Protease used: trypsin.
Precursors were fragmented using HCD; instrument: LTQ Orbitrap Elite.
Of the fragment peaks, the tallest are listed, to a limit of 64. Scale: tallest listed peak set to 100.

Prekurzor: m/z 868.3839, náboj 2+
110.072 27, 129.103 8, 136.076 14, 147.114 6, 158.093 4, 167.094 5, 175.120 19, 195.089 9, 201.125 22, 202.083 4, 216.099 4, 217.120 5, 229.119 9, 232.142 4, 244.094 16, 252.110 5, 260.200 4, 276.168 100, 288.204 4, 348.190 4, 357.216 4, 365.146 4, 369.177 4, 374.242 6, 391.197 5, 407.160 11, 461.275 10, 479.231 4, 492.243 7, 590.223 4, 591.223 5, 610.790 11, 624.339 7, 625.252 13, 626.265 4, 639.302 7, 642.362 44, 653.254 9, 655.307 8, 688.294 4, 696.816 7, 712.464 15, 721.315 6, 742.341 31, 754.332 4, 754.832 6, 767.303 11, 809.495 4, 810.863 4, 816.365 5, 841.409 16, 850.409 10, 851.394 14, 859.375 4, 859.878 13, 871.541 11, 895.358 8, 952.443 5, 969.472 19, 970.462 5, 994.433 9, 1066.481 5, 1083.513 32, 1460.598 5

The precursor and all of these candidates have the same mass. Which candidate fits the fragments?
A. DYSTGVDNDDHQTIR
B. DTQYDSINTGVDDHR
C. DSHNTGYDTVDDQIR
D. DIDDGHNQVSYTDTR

Answer: D
b and y ions with a match: 3 for A, 2 for B, 3 for C and 20 for D.

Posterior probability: 99%
Identified fragments:
mz,ion
175.120,y1
276.168,y2
391.197,y3
492.243,y4
655.307,y5
742.341,y6
841.409,y7
969.472,y8
1083.513,y9
610.790,y10^2
639.302,y11^2
696.816,y12^2
754.332,y13^2
810.863,y14^2
229.119,b2
653.254,b6
767.303,b7
895.358,b8
994.433,b9
1460.598,b13
158.093,y1-17
952.443,y8-17
1066.481,y9-17
688.294,y12-17^2
201.125,a2
859.375,precursor-18^2
859.878,precursor-17^2
167.094,int. GH-28
195.089,int. GH
252.110,int. HN
110.072,immonium H
136.076,immonium Y
754.832,y13^2 M+1